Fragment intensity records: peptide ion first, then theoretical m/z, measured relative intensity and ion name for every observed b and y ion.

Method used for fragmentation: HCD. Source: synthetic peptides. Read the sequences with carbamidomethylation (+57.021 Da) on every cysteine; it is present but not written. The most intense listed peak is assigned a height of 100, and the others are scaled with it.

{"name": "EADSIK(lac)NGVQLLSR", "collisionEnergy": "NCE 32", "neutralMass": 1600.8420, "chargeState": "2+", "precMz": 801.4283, "mass_to_charge": [1286.74,1199.71,1086.63,986.48,887.41,886.51,772.47,716.35,715.45,616.38,543.82,516.23,488.32,444.21,403.15,262.15,201.09,175.12], "int": [9,7,86,5,1,100,24,17,15,24,5,14,19,24,22,43,12,68], "ion": ["y11","y10","y9","b9","b8","y8","y7","b6","y6","y5","y9^2","b5","y4","b8^2","b4","y2","b2","y1"]}

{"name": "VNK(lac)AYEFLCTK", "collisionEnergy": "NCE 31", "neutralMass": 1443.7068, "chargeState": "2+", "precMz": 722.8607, "mass_to_charge": [1298.61,1031.49,960.45,924.45,797.39,777.38,668.34,648.34,616.30,521.28,485.27,480.73,414.23,408.19,334.68,248.16,214.12,147.11], "int": [9,12,3,3,1,4,3,12,14,22,34,9,100,6,20,21,74,71], "ion": ["b10","y8","y7","b7","y6","b6","y5","b5","y9^2","y4","b4","y7^2","b3","y3","y5^2","y2","b2","y1"]}

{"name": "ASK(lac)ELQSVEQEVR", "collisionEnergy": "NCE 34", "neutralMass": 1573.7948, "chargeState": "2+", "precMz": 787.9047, "mass_to_charge": [1416.73,1216.62,1087.57,974.49,846.43,759.40,660.33,601.32,531.29,488.24,403.23,359.19,274.19,175.12,159.08], "int": [6,60,78,93,100,23,37,5,26,26,9,24,23,33,3], "ion": ["y11","y10","y9","y8","y7","y6","y5","b5","y4","b4","y3","b3","y2","y1","b2"]}

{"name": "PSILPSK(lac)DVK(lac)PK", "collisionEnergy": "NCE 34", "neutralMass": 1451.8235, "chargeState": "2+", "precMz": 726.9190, "mass_to_charge": [1355.78,1268.75,1155.66,1042.58,945.53,910.49,858.49,658.38,605.34,578.33,543.35,521.79,444.28,411.26,298.18,244.17,185.09,147.11], "int": [5,4,18,100,8,1,5,5,2,3,7,10,14,10,59,17,34,7], "ion": ["y11","y10","y9","y8","y7","b8","y6","y5","b10^2","y9^2","y4","y8^2","y3","b4","b3","y2","b2","y1"]}

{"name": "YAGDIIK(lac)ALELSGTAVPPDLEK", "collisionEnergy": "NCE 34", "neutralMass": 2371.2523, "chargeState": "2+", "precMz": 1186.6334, "mass_to_charge": [1739.94,1539.83,1468.79,1355.71,1226.66,1146.60,1113.58,1113.58,1026.55,1017.56,983.56,969.53,904.48,886.48,868.48,833.44,797.44,788.42,698.37,633.32,601.32,557.29,520.24,504.27,407.16,389.24,292.13,276.16,235.11,147.11], "int": [1,2,2,2,3,2,4,4,3,1,1,1,2,1,1,2,4,1,100,2,8,1,6,3,9,3,1,1,4,1], "ion": ["y16","y15","y14","y13","y12","b10","b21^2","y11","y10","b9","y18^2","y9","b8","b17^2","y8","b7","y7","b15^2","y6","b6","y5","y11^2","b5","y4","b4","y3","b3","y2","b2","y1"]}

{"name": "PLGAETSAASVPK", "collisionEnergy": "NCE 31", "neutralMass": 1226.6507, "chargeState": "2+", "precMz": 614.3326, "mass_to_charge": [1130.61,1017.52,960.50,889.46,885.43,798.40,760.42,659.37,656.33,572.34,569.29,501.30,468.25,445.23,430.27,380.71,339.20,268.17,244.17,211.14,147.11], "int": [20,64,9,11,9,1,10,3,2,15,27,8,30,1,6,3,23,30,100,56,69], "ion": ["y12","y11","y10","y9","b10","b9","y8","y7","b7","y6","b6","y5","b5","y9^2","y4","y8^2","b4","b3","y2","b2","y1"]}

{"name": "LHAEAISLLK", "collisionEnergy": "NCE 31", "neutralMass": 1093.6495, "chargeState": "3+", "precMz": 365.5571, "mass_to_charge": [644.43,635.35,573.40,522.27,491.29,460.31,451.23,373.28,361.70,322.19,287.20,261.64,260.20,251.15,230.66,226.12,187.14,147.11,130.60], "int": [1,23,6,75,1,100,21,13,1,28,2,1,34,35,3,6,4,37,1], "ion": ["y6","b6","y5","b5","y9^2","y4","b4","y3","b7^2","b3","y5^2","b5^2","y2","b2","y4^2","b4^2","y3^2","y1","y2^2"]}

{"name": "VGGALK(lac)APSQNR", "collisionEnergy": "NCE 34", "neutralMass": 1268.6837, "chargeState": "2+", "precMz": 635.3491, "mass_to_charge": [1170.62,1113.60,1056.58,985.54,872.46,672.34,601.31,598.36,504.25,493.27,436.73,417.22,398.24,289.16,285.16,214.12,175.12,157.10], "int": [5,3,3,24,58,82,83,4,3,2,3,2,5,2,13,13,100,3], "ion": ["y11","y10","y9","y8","y7","y6","y5","b6","y4","y8^2","y7^2","y3","b5","y2","b4","b3","y1","b2"]}

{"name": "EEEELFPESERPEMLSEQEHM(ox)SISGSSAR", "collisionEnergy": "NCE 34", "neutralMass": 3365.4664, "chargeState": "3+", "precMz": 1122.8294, "mass_to_charge": [1369.11,1295.58,1095.48,911.43,764.39,677.36,630.26,564.27,517.18,477.24,388.14,259.09,175.12], "int": [38,100,20,20,59,18,33,27,37,19,37,96,45], "ion": ["y24^2","y23^2","b18^2","y9","y8","y7","b5","y6","b4","y5","b3","b2","y1"]}

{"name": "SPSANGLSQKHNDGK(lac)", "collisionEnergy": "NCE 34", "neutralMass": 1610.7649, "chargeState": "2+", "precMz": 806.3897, "mass_to_charge": [1269.62,1155.58,970.50,842.40,714.35,714.34,642.28,611.30,457.20,343.16,276.16,272.12,185.09,110.07], "int": [58,58,54,7,7,7,83,5,18,100,5,4,6,64], "ion": ["y11","y10","b10","b9","y13^2","b8","y5","b12^2","b5","b4","y2","b3","b2","H immonium"]}

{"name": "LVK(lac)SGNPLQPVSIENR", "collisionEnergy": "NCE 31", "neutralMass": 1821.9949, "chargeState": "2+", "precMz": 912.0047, "mass_to_charge": [1410.73,1323.70,1266.68,1152.64,1055.58,1009.57,942.50,881.51,814.44,768.43,717.39,671.37,662.35,618.32,557.33,531.29,500.31,418.20,413.28,289.16,213.16,175.12], "int": [21,22,3,59,1,7,15,9,100,1,6,16,2,26,6,5,3,24,43,11,5,46], "ion": ["y13","y12","y11","y10","y9","b9","y8","b8","y7","b7","y6","b6","y12^2","y5","b5","y4","b4","y3","b3","y2","b2","y1"]}

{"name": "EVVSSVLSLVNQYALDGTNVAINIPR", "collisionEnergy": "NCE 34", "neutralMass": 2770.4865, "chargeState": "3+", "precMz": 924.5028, "mass_to_charge": [1516.81,1353.75,1282.71,1169.63,1054.60,997.58,896.53,782.49,683.42,612.38,499.30,499.29,385.26,328.19,272.17,229.12,175.12], "int": [24,31,63,83,79,16,53,71,95,45,50,50,18,31,100,53,76], "ion": ["y14","y13","y12","y11","y10","y9","y8","y7","y6","y5","y4","y9^2","y3","b3","y2","b2","y1"]}

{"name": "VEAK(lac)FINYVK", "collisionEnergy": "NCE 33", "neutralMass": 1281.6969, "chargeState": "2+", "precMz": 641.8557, "mass_to_charge": [1183.64,1054.59,983.56,874.47,783.44,760.42,647.34,636.37,592.32,527.80,523.29,500.27,492.28,409.24,300.16,246.18,229.12,147.11], "int": [17,78,32,2,100,2,4,40,3,4,44,6,12,20,11,17,94,25], "ion": ["y9","y8","y7","b7","y6","b6","b5","y5","y9^2","y8^2","y4","b4","y7^2","y3","b3","y2","b2","y1"]}

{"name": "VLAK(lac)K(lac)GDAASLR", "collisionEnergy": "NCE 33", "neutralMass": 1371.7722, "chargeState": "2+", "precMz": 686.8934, "mass_to_charge": [1273.71,1160.63,1089.59,889.47,689.36,684.43,632.34,580.82,545.30,517.31,484.31,446.27,445.24,375.24,371.23,345.18,288.20,284.20,213.16,175.12], "int": [4,73,37,98,100,3,10,5,24,31,11,8,4,9,5,7,6,5,36,23], "ion": ["y11","y10","y9","y8","y7","b5","y6","y10^2","y9^2","y5","b4","y4","y8^2","y3","b6^2","y7^2","y2","b3","b2","y1"]}